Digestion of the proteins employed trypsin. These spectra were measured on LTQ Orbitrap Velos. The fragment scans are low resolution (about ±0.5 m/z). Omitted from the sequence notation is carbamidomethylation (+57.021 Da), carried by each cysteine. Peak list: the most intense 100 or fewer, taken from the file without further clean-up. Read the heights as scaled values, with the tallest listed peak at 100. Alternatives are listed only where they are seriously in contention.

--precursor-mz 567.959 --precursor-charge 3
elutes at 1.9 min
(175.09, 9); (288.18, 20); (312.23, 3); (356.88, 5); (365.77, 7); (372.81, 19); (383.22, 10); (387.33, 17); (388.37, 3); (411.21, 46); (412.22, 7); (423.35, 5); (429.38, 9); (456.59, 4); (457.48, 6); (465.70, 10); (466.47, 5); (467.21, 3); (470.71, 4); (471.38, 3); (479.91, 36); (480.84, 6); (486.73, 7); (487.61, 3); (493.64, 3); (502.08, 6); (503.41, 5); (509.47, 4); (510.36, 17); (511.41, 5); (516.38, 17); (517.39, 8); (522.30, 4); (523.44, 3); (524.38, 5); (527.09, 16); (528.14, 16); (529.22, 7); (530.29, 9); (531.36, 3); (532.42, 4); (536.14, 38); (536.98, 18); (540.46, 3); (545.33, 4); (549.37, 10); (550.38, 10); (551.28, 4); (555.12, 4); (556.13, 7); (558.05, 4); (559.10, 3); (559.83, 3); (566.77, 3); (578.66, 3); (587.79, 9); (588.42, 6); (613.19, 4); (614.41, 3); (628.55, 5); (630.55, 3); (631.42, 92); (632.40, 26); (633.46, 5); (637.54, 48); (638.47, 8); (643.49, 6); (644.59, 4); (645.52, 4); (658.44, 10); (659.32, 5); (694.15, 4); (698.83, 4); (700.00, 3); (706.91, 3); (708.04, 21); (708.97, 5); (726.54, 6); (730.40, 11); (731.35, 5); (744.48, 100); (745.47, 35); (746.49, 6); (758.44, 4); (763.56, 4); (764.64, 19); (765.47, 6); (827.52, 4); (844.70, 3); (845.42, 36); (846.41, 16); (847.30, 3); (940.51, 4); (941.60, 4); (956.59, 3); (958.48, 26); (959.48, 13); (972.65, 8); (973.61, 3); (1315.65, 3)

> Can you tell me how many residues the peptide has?
It contains 14 residues.

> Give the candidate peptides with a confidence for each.
EEAVVW[Oxidation]DILDEVIR
Conf.: 0.90

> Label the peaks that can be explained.
m/z 175.09: y1 +R
m/z 288.18: y2 +I
m/z 387.33: y3 +V
m/z 516.38: y4 +E
m/z 631.42: y5 +D
m/z 744.48: y6 +L
m/z 372.81: y6++
m/z 972.65: y8 +DI
m/z 587.79: y9++ +W[Oxidation]
m/z 637.54: y10++ +V
m/z 730.40: b6
m/z 845.42: b7 +D
m/z 958.48: b8 +I
m/z 479.91: b8++
m/z 536.14: b9++ +L
m/z 1315.65: b11 +DE
m/z 658.44: b11++
m/z 708.04: b12++ +V
m/z 764.64: b13++ +I
m/z 411.21: b4-H2O
m/z 510.36: b5-H2O
m/z 940.51: b8-H2O
m/z 429.38: y7++ or b4
m/z 388.37: y3 isotope
m/z 412.22: b4-H2O isotope
m/z 511.41: b5-H2O isotope
m/z 517.39: y4 isotope
m/z 632.40: y5 isotope
m/z 731.35: b6 isotope
m/z 745.47: y6 isotope
m/z 846.41: b7 isotope
m/z 959.48: b8 isotope
m/z 973.61: y8 isotope

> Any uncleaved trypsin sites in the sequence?
It has none.

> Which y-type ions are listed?
y1, y2, y3, y4, y5, y6, y8, y9 and y10.

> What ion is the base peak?
At m/z 744.48: y6, corresponding to the last 6 residues (LDEVIR), charge 1+.